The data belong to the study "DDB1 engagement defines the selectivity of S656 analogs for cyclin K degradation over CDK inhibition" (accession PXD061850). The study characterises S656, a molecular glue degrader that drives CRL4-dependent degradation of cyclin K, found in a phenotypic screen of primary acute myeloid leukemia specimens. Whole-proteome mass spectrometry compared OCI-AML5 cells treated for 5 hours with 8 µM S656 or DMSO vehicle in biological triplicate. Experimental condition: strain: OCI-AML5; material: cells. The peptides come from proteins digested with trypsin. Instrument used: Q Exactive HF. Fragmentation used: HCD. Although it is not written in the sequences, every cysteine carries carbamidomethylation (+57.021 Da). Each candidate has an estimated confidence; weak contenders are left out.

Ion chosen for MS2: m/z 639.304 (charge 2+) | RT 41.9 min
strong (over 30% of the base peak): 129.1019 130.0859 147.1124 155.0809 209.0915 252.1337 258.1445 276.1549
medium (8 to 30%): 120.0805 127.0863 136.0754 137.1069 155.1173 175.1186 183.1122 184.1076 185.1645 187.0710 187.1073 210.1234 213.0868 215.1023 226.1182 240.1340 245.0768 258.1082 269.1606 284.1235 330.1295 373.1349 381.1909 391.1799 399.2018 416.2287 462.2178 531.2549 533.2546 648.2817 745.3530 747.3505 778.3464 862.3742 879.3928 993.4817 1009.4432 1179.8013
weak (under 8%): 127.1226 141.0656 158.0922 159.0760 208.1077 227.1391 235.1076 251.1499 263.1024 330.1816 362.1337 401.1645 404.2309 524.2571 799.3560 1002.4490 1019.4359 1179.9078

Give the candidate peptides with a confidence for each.
(+26.02)-NKFDVDAADEK (fairly high, 90%)

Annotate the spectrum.
147.1124 [y1], 276.1549 [y2], 391.1799 [y3], 462.2178 [y4], 533.2546 [y5], 648.2817 [y6], 747.3505 [y7], 862.3742 [y8], 1009.4432 [y9], 141.0656 [b1], 269.1606 [b2], 416.2287 [b3], 531.2549 [b4], 745.3530 [b6], 1002.4490 [b9], 129.1019 [y1-H2O], 130.0859 [y1-NH3], 258.1445 [y2-H2O], 251.1499 [b2-H2O], 252.1337 [b2-NH3], 399.2018 [b3-NH3], 799.3560 [b7-NH3], 159.0760 [DA-CO internal], 187.0710 [DA internal], 187.1073 [DV-CO internal], 215.1023 [DV internal], 235.1076 [FD-CO internal], 245.0768 [DE internal], 258.1082 [DAA internal], 263.1024 [FD internal], 330.1295 [DVD internal], 373.1349 [DAAD internal], 401.1645 [DVDA internal], 120.0805 [imm(F)]

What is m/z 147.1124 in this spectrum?
Ion y1 is the peak at m/z 147.1124: the last residue (K), charge 1+.

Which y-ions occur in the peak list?
y1, y2, y3, y4, y5, y6, y7, y8 and y9.

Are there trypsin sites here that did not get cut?
Total missed: 1 (after K2).

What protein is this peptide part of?
5'-3' exoribonuclease 2 (XRN2, Q9H0D6), residues 523 to 533.